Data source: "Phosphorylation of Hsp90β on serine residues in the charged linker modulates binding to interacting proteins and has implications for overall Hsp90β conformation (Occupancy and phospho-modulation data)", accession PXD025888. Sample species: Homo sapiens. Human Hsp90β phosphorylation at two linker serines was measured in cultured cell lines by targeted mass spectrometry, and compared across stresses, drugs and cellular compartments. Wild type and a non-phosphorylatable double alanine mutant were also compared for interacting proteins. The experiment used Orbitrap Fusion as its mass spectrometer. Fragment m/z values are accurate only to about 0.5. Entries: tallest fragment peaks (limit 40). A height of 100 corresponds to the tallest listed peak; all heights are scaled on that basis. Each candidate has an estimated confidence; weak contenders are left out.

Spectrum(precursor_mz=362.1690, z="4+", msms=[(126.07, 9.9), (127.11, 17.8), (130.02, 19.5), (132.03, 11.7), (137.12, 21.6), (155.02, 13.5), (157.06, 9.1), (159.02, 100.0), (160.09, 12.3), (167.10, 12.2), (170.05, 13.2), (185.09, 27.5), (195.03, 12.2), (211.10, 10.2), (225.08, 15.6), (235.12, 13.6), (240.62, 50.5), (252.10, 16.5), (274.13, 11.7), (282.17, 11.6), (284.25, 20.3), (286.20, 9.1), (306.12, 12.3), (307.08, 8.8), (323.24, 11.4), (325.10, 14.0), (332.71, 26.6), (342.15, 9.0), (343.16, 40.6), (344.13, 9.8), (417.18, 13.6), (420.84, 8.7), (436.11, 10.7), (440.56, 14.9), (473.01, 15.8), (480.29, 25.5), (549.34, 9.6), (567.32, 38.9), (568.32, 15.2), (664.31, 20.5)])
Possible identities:
1. ANHEGSWPSHGTR(+10) (99%)
Mods: a heavy SILAC label on R13; Calculated monoisotopic mass: 1444.6471 Da; Error: -0.2 ppm; Bonds covered: 6 of 12; Species: Homo sapiens; Measured neutral mass: 1444.647 Da; Stretches of unproven order: A1-W7
Explained peaks: 159.02 W immonium | 240.62 y4++ | 343.16 y3 | 567.32 y5 | 185.09 y1 | 332.71 y6++ | 480.29 y4 | 664.31 y6 | 284.25 y5++ or y7+++ | 568.32 y5 iso1 | 306.12 b3-NH3 | 167.10 y1-H2O | 286.20 y2